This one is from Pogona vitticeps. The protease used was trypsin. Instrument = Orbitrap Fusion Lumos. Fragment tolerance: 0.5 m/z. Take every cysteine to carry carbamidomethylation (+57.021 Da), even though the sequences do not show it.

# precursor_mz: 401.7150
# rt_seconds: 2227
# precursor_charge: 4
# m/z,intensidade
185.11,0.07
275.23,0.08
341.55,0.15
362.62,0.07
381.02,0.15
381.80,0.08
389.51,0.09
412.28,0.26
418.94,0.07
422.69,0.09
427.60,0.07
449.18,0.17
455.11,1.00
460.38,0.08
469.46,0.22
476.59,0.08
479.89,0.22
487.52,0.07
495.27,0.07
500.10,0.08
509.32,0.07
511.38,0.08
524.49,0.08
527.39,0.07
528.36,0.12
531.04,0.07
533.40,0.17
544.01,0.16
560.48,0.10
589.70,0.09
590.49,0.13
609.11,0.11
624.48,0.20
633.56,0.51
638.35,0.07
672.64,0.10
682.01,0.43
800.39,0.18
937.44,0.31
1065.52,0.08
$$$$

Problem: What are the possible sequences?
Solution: AAVPSIKHCLDHGAK (confident, 99%)

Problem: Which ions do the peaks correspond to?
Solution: 275.23: y3, 412.28: y4, 422.69: y11 3+, 455.11: y12 3+, 460.38: y8-H2O 2+, 469.46: y8 2+, 509.32: y5-H2O, 511.38: a6, 524.49: y9-H2O 2+, 527.39: y5, 533.40: y9 2+, 589.70: y10 2+, 624.48: y11-H2O 2+, 633.56: y11 2+, 682.01: y12 2+, 800.39: y7, 937.44: y8, 1065.52: y9

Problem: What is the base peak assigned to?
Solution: m/z 455.11 is due to y12 3+, that is, the last 12 residues (PSIKHCLDHGAK), charge 3+.

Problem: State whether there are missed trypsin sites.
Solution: Number missed: 1, directly after K7.